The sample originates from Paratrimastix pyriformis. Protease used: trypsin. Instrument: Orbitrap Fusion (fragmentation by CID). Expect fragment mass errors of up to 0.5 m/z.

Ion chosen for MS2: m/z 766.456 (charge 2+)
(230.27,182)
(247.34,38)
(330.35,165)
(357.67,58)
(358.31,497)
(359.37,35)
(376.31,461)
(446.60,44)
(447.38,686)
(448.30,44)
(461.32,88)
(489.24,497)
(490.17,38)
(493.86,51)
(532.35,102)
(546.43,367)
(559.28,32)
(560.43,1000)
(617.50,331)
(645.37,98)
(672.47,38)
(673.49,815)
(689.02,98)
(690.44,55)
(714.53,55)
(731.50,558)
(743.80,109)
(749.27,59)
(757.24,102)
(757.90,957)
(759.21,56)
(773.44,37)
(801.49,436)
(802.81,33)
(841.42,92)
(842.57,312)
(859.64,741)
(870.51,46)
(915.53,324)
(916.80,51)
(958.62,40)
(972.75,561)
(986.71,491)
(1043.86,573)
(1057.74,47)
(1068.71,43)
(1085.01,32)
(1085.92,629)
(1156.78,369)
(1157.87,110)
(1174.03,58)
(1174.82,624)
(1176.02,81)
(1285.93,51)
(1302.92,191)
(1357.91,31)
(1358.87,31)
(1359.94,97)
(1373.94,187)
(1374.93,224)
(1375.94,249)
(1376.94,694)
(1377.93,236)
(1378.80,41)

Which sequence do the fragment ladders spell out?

Precursor m/z 766.456, charge 2+, neutral mass 1530.897 Da.

Beginning at water plus a proton (19.018), read the y ions from the C-terminus:
y1 376.31: +357.29 = K(+229.16)
y2 447.38: +71.07 = A
y3 546.43: +99.05 = V
y4 617.50: +71.07 = A
y5 731.50: +114.00 = N
y6 859.64: +128.14 = Q
y7 972.75: +113.11 = L/I
y8 1043.86: +71.11 = A
y9 1174.82: +130.96 = M
Whole peptide (MH+) minus the last y ion: 357.08 = Q with the terminal +229.16

From the N-terminus, the b series, with one proton (1.007) as its origin:
b1 358.31: +357.30 = Q with the terminal +229.16
b2 489.24: +130.93 = M
b3 560.43: +71.19 = A
b4 673.49: +113.06 = L/I
b5 801.49: +128.00 = Q
b6 915.53: +114.04 = N
b7 986.71: +71.18 = A
b9 1156.78: +170.07 = a gap (could be A + V, or G + L/I, in either order)
The whole peptide (MH+ - H2O) lies 357.11 above the last b ion, matching K(+229.16)

This spectrum was matched to (tmt)-QMAIQNAVAK(tmt), which has a computed mass of 1530.896 Da. The ladders do not distinguish L from I.

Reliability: 99%
Fragment matches:
mz,ion
376.31,y1 +K(tmt)
447.38,y2 +A
546.43,y3 +V
617.50,y4 +A
731.50,y5 +N
859.64,y6 +Q
972.75,y7 +I
1043.86,y8 +A
1174.82,y9 +M
358.31,b1 +(tmt)-Q
489.24,b2 +M
560.43,b3 +A
673.49,b4 +I
801.49,b5 +Q
915.53,b6 +N
986.71,b7 +A
1156.78,b9 +VA
714.53,y5-NH3
1068.71,b8-NH3
330.35,a1
461.32,a2
532.35,a3
645.37,a4
958.62,a7
1057.74,a8
757.90,p-H2O(2+)
448.30,y2 isotope
490.17,b2 isotope
1157.87,b9 isotope
1176.02,y9 isotope